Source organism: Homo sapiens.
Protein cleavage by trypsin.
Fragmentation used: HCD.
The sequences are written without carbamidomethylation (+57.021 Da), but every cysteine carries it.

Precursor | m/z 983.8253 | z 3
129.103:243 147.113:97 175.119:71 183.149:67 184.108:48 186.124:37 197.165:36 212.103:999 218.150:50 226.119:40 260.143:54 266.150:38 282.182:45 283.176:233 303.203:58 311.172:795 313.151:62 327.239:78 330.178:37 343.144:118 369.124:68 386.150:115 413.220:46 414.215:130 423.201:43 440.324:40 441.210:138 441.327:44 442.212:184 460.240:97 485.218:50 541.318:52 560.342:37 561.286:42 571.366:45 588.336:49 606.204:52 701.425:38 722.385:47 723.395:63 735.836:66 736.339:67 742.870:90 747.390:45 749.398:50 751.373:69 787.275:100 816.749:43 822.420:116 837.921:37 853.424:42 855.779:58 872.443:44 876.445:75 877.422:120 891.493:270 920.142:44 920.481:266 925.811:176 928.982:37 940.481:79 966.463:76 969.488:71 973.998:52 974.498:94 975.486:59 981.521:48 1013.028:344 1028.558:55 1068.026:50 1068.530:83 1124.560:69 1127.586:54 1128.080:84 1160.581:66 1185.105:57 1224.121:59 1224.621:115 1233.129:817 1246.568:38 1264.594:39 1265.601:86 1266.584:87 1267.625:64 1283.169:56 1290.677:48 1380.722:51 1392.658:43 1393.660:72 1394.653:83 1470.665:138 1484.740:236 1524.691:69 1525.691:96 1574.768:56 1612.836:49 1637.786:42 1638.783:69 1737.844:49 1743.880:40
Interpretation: [Carbamyl]-MPNVPNTQPAIMKPTEEHPAYTQIAK
Conf.: very high, 99%
Other possibilities: none in contention
Mods: carbamylation on the N-terminus
Explained intensity: 42%
Protein match: Secretory carrier-associated membrane protein 1 (SCAMP1, O15126)
Stretches of unproven order: P2-N3, P5-N6, T7-Q8, P9-A10, P14-E17, P19-Y21, T22-I24
Peak identities: y22++ 1233.13, internal PNV 311.17, y18++ 1013.03, y8 891.49, y1-H2O 129.10, y13 1484.74, y25+++ 925.81, internal PNTQ 441.21, y22-NH3++ 1224.62, b3 386.15, y1 147.11, y13++ 742.87, y20++ 13C 1128.08, b25-NH3++ 1393.66, b3-NH3 369.12, internal PNT 313.15, y22-H2O++ 1224.12, y9 1028.56, y20++ 1127.59, internal PAIMK 541.32, b4 485.22, y2 218.15, y14 1612.84, internal PAIM 413.22, internal PAI 282.18, y15++ 872.44, y15 1743.88, y16++ 928.98, y5 560.34